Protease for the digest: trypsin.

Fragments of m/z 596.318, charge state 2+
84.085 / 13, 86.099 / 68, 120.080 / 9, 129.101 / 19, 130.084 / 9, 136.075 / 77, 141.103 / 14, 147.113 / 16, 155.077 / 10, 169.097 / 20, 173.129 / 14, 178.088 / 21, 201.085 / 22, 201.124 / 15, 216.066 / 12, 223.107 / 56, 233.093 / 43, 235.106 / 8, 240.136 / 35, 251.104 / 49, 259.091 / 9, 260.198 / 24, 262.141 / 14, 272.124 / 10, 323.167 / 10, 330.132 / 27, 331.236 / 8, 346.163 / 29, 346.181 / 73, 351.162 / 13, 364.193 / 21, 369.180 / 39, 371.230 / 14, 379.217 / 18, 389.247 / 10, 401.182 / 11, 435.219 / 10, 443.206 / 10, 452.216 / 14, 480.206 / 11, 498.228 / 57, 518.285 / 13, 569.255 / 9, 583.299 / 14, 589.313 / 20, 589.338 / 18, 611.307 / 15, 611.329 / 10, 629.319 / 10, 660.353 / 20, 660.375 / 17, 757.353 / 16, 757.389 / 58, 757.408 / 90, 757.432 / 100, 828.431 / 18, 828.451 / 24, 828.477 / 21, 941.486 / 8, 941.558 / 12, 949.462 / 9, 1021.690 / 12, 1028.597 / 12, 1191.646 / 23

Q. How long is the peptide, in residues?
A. The peptide has 11 residues.

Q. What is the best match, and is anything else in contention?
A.
1. YSLAPAAEELK [99%]

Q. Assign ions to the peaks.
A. y1+ +K = 147.11 | y2+ +L = 260.20 | y3+ +E = 389.25 | y4+ +E = 518.29 | y5+ +A = 589.31 | y6+ +A = 660.35 | y7+ +P = 757.41 | y7++ = 379.22 | y8+ +A = 828.45 | y9+ +L = 941.56 | y10+ +S = 1028.60 | b2+ +YS = 251.10 | b3+ +L = 364.19 | b4+ +A = 435.22 | y1-H2O+ = 129.10 | y1-NH3+ = 130.08 | y3-H2O+ = 371.23 | b2-H2O+ = 233.09 | b3-H2O+ = 346.18 | a2+ = 223.11 | prec+ = 1191.65 | internal AP-CO = 141.10 | internal AP = 169.10 | internal SL-CO = 173.13 | internal AE = 201.09 | internal SL = 201.12 | internal APA = 240.14 | internal EE = 259.09 | internal AAE = 272.12 | internal AEE = 330.13 | internal PAAE = 369.18 | internal PAAEE = 498.23 | internal PAAEEL = 611.31 | imm. L/I = 86.10 | imm. Y = 136.08

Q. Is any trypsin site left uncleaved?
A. It has none.

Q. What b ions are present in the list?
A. b2, b3 and b4.